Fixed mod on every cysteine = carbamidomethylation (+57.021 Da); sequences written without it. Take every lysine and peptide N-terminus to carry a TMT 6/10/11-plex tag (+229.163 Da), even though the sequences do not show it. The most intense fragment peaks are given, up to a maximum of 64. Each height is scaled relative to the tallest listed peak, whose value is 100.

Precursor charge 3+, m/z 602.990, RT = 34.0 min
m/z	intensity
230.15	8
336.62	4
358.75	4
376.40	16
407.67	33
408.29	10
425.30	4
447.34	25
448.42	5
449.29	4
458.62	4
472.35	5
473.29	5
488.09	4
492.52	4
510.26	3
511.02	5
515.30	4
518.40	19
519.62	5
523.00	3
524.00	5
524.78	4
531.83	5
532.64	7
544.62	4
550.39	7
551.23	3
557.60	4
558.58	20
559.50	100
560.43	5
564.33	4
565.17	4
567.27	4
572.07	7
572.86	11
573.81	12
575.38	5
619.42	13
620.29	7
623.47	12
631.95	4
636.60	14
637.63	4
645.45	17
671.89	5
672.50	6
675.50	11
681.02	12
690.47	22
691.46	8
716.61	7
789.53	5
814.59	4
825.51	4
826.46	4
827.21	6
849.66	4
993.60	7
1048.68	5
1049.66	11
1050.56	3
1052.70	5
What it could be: {"RPSEDTSDATAAK": 0.99}
Modifications: only the fixed ones | Chemical formula: C69[13C]8H129N19[15N]2O28 | Theoretical neutral mass: 1805.9525 Da | Intensity explained: 52% | Bonds covered: 6 of 12 | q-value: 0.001 | Taxon: Pelagomonas calceolata | Precursor neutral mass: 1805.948 Da
Peak labels: 376.40: y1, 447.34: y2, 518.40: y3, 619.42: y4, 690.47: y5, 993.60: y8, 814.59: b5, 407.67: b5^2+, 559.50: b8^2+, 645.45: b10^2+, 681.02: b11^2+, 636.60: b10-H2O^2+, 448.42: y2 13C, 620.29: y4 13C, 691.46: y5 13C

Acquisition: The analysed material came from Pelagomonas calceolata. Recorded for this sample: strain: CCMP1756; material: cells; medium: Aquil synthetic seawater; mixed conditions: iron replete, deplete and resupply at high and low light, day and night, plus pooled reference; fraction: 10. The peptides come from proteins digested with trypsin. Peptides were fragmented with CID and the spectra were recorded on LTQ Orbitrap Velos. Fragments were measured at unit resolution, so match them within 0.5 m/z.